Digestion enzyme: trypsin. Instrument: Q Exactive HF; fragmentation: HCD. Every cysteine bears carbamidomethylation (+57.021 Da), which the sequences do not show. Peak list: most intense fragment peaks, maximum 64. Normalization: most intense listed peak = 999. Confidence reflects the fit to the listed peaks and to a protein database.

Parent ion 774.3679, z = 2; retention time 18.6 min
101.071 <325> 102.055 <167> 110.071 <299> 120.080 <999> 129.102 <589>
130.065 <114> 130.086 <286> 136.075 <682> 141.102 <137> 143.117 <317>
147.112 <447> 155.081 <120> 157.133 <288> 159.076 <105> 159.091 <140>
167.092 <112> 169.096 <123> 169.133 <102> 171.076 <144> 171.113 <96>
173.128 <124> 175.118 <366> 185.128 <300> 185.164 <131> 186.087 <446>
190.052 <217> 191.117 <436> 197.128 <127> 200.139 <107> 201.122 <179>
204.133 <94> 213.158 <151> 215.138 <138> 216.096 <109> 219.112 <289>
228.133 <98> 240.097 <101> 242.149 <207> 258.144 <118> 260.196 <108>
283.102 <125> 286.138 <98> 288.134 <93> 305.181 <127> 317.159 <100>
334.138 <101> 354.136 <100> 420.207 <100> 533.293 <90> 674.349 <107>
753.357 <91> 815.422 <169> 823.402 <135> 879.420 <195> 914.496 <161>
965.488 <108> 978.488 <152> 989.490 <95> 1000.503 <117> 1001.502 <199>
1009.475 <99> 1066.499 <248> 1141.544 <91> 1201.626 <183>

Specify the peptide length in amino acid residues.
14 residues.

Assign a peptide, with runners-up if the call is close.
1) AFSTYVAM[Oxidation]QLDSAK	fairly confident

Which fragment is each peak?
immonium Q 101.071
immonium F 120.080
y(1)-H2O 129.102
y(1)-NH3 130.086
immonium Y 136.075
y(1) 147.112
a(2) 191.117
y(2)-H2O 200.139
y(2)-NH3 201.122
b(2) 219.112
b(3)-H2O 288.134
y(3) 305.181
y(4) 420.207
y(5) 533.293
y(8)-CH4SO 815.422
y(8) 879.420
y(9)-CH4SO 914.496
y(9) 978.488
y(10) 1141.544

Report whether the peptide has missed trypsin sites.
No, none.

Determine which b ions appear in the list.
b2.

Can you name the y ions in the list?
y1, y3, y4, y5, y8, y9 and y10.

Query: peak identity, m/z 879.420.
That's y(8) at m/z 879.420, in other words the last 8 residues (AMQLDSAK), charge 1+.